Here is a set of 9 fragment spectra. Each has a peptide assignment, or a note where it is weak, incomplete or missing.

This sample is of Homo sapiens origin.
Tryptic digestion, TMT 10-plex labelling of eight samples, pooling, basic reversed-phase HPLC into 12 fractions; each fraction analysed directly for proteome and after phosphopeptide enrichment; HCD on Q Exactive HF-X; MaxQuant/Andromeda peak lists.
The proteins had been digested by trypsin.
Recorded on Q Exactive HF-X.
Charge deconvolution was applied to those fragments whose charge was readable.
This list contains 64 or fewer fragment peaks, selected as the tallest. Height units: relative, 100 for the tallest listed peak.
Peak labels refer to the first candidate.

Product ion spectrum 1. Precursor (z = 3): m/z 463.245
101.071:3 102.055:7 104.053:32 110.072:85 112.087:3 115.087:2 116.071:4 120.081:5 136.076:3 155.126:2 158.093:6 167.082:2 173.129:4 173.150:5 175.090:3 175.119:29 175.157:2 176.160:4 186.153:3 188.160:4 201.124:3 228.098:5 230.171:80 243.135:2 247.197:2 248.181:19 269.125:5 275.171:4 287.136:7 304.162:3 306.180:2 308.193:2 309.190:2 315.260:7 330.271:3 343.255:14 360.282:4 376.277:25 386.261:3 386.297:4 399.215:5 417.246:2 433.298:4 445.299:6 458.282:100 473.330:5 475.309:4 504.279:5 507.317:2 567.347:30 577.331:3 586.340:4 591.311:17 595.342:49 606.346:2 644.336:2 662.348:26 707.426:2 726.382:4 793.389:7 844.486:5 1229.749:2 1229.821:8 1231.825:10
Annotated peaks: 175.119 y1+ | 304.162 y2+ | 417.246 y3+ | 504.279 y4+ | 591.311 y5+ | 662.348 y6+ | 793.389 y7+ | 343.255 b1+ | 458.282 b2+ | 595.342 b3+ | 726.382 b4+ | 399.215 b5++ | 158.093 y1-NH3+ | 287.136 y2-NH3+ | 644.336 y6-H2O+ | 577.331 b3-H2O+ | 315.260 a1+ | 567.347 a3+ | 173.129 internal-SI-CO | 201.124 internal-SI | 243.135 internal-IE | 102.055 imm E | 104.053 imm M | 110.072 imm H | 112.087 imm R-NH3 | 230.171 whole tag
Peptide: (+229.16)-LDHMASSIER (99%)

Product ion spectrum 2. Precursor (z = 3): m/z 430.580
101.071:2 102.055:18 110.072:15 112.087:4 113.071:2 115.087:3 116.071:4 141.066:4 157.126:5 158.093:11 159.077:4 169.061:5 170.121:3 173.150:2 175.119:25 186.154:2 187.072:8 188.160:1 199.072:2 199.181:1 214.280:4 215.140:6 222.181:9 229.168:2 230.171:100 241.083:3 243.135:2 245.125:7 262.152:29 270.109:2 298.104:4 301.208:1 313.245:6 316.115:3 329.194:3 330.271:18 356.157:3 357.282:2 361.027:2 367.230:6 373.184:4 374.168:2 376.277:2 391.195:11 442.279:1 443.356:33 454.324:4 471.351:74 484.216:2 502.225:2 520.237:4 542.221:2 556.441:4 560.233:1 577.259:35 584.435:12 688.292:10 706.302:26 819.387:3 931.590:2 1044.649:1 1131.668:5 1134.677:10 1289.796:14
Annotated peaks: 175.119 y1+ | 262.152 y2+ | 391.195 y3+ | 520.237 y4+ | 577.259 y5+ | 706.302 y6+ | 819.387 y7+ | 471.351 b2+ | 584.435 b3+ | 158.093 y1-NH3+ | 245.125 y2-NH3+ | 373.184 y3-H2O+ | 374.168 y3-NH3+ | 502.225 y4-H2O+ | 560.233 y5-NH3+ | 688.292 y6-H2O+ | 454.324 b2-NH3+ | 330.271 a1+ | 443.356 a2+ | 556.441 a3+ | 159.077 internal-EG-CO | 169.061 internal-EG-H2O | 187.072 internal-EG | 215.140 internal-LE-CO | 243.135 internal-LE | 298.104 internal-EGE-H2O | 316.115 internal-EGE | 102.055 imm E | 112.087 imm R-NH3 | 230.171 whole tag
Peptide: K(+229.16)LLEGEESR (90%); else (+229.16)-KLLEGEESR (10%)

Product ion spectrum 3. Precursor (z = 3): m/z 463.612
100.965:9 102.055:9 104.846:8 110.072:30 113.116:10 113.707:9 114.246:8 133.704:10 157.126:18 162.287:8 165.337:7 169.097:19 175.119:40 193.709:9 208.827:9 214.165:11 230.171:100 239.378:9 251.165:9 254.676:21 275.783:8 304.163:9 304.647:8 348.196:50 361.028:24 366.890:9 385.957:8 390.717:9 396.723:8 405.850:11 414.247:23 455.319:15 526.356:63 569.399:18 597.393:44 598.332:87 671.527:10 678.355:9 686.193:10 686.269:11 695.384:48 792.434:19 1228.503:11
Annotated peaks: 175.119 y1+ | 414.247 y4+ | 598.332 y6+ | 695.384 y7+ | 348.196 y7++ | 792.434 y8+ | 396.723 y8++ | 455.319 b2+ | 526.356 b3+ | 597.393 b4+ | 678.355 y7-NH3+ | 254.676 b3-H2O++ | 569.399 a4+ | 169.097 internal-PA | 230.171 whole tag
Peptide: K(+229.16)PAAPPPSPAAR (98%)

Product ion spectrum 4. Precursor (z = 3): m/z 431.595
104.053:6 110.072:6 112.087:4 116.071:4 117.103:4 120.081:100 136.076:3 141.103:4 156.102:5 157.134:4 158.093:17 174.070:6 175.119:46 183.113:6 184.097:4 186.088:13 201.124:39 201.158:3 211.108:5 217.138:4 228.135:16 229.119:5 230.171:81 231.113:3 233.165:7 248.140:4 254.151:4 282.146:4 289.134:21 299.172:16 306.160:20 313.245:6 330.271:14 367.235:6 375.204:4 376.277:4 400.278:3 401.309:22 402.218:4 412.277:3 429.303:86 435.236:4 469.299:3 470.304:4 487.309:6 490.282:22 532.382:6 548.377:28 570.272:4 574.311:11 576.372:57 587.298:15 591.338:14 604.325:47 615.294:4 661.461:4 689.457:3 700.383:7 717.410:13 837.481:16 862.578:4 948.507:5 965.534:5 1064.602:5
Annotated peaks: 175.119 y1+ | 306.160 y2+ | 490.282 y4+ | 604.325 y5+ | 717.410 y6+ | 429.303 b2+ | 576.372 b3+ | 689.457 b4+ | 158.093 y1-NH3+ | 289.134 y2-NH3+ | 402.218 y3-NH3+ | 587.298 y5-NH3+ | 700.383 y6-NH3+ | 412.277 b2-NH3+ | 330.271 a1+ | 401.309 a2+ | 548.377 a3+ | 661.461 a4+ | 186.088 internal-NA | 228.135 internal-LN | 299.172 internal-LNA | 375.204 internal-FLN | 104.053 imm M | 112.087 imm R-NH3 | 120.081 imm F | 230.171 whole tag
Peptide: K(+229.16)AFLNAIMR (75%); else (+229.16)-KAFLNAIMR (15%)

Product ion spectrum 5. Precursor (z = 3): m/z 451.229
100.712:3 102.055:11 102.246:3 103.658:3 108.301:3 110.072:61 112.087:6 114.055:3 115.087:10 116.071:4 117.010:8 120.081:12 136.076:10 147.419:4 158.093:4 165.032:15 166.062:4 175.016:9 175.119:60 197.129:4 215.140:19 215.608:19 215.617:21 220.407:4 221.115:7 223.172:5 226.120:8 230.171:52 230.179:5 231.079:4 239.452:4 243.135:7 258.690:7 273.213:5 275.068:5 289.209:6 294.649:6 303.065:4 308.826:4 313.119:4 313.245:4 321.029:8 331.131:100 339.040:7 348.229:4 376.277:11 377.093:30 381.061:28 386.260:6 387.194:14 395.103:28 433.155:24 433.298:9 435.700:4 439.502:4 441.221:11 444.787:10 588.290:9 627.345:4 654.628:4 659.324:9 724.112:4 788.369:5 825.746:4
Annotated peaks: none made
Peptide: no confident match

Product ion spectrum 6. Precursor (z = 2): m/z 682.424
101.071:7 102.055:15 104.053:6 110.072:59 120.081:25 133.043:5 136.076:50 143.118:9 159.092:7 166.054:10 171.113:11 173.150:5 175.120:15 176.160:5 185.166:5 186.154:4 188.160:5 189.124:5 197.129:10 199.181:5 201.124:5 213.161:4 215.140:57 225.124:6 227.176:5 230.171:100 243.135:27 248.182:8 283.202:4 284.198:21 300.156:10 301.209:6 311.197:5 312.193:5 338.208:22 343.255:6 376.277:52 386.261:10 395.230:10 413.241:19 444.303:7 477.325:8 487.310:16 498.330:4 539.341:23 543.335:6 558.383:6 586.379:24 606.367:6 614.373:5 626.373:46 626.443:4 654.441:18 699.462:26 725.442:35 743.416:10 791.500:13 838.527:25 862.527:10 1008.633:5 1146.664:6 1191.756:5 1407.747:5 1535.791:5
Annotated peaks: 376.277 y1+ | 539.341 y2+ | 626.373 y3+ | 725.442 y4+ | 838.527 y5+ | 1008.633 y7+ | 243.135 b2+ | 413.241 b4+ | 225.124 b2-H2O+ | 338.208 b3-H2O+ | 395.230 b4-H2O+ | 102.055 a1+ | 215.140 a2+ | 143.118 internal-LG-CO | 171.113 internal-LG | 185.166 internal-IV-CO | 199.181 internal-IL-CO | 213.161 internal-IV | 227.176 internal-IL | 284.198 internal-ILG | 136.076 imm Y | 230.171 whole tag
Peptide: EILGIIVSYK(+229.16) (50%); else ELLGILVSYK(+229.16) (50%)

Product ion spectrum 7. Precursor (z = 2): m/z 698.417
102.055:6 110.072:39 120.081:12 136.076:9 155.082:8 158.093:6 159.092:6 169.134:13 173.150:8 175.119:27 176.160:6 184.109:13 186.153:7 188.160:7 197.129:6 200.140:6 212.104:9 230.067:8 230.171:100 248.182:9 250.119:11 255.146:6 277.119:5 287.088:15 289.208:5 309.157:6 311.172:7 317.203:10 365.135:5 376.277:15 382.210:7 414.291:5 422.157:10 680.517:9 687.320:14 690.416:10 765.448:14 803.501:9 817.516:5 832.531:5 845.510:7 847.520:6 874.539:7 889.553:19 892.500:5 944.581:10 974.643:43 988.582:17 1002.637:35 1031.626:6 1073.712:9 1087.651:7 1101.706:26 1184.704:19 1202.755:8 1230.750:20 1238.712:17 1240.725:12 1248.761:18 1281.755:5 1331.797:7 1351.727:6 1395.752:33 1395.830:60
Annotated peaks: 317.203 b1+ | 832.531 b4+ | 889.553 b5+ | 1002.637 b6+ | 1101.706 b7+ | 1230.750 b8+ | 277.119 y2-H2O+ | 289.208 a1+ | 974.643 a6+ | 1073.712 a7+ | 1202.755 a8+ | 1395.830 p+ | 102.055 imm E | 120.081 imm F | 230.171 whole tag
Peptide: (+229.16)-STGK(+229.16)GIVEF (99%)

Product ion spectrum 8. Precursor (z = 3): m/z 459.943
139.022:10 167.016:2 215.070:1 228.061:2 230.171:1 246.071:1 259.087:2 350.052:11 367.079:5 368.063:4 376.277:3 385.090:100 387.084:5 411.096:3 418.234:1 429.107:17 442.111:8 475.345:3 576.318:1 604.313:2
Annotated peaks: 376.277 y1+ | 475.345 y2+ | 418.234 b2+ | 604.313 b3+ | 576.318 a3+ | 230.171 whole tag
Peptide: (+229.16)-MGWAQVVK(+229.16) as its M+1 isotope (65%)

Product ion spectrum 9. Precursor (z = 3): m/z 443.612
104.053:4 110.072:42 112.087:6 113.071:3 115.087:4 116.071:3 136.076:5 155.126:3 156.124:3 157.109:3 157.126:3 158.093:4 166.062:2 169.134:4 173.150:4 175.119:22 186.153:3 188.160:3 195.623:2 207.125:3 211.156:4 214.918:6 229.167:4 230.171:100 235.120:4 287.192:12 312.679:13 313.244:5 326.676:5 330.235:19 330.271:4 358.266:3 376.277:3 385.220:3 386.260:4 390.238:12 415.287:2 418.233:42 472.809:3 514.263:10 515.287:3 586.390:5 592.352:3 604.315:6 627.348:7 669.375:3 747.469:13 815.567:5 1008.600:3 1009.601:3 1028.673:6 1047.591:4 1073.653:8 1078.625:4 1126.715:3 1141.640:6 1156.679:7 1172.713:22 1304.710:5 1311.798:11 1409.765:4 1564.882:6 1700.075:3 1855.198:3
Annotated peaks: 175.119 y1+ | 815.567 y5+ | 472.809 y6++ | 1073.653 y7+ | 1172.713 y8+ | 385.220 b3+ | 514.263 b4+ | 627.348 b5+ | 157.109 y1-H2O+ | 158.093 y1-NH3+ | 586.390 y3-NH3+ | 112.087 imm R-NH3 | 230.171 whole tag
Peptide: RVEELVAK(+229.16)R (99%)